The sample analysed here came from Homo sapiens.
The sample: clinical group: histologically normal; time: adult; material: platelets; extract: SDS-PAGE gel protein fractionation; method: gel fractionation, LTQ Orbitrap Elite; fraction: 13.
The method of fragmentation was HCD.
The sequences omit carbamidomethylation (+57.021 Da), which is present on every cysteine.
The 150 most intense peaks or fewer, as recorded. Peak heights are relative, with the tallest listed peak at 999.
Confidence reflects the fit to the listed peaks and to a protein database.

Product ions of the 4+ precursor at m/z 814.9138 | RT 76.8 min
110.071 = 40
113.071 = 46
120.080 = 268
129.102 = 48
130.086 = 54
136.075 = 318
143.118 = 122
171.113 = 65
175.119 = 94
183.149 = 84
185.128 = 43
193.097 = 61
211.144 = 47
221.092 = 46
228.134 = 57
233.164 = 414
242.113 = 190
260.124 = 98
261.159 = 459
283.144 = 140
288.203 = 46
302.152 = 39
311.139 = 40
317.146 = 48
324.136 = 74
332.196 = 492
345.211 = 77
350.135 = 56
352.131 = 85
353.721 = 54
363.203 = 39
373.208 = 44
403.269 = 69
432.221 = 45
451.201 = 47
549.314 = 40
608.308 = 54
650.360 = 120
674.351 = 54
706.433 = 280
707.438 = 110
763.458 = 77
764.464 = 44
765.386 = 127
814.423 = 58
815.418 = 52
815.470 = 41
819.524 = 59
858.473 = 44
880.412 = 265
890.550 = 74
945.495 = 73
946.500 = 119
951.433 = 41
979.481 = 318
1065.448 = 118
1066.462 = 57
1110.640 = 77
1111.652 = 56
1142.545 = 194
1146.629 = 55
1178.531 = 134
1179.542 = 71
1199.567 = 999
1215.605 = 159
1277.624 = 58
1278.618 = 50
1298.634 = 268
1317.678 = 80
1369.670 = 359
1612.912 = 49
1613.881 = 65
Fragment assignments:
imm. H	110.071
imm. F	120.080
imm. Y	136.075
int AV-28	143.118
int AV	171.113
y1	175.119
int IA	185.128
int GY-28	193.097
int GY	221.092
int AVG	228.134
int FI-28	233.164
int FI	261.159
int FIA	332.196
y4	549.314
y5	650.360
y6	765.386
y7	880.412
y8	979.481
y9	1142.545
y10	1199.567
y11	1298.634
y12	1369.670
Top hit: [Acetyl]-FYTAVSRPSRGEPHFIAVGYVDDTQFVR, probability 0.90
Mods: acetylation on the N-terminus; Calculated monoisotopic mass: 3255.6101 Da; Cleavages seen: 10 of 27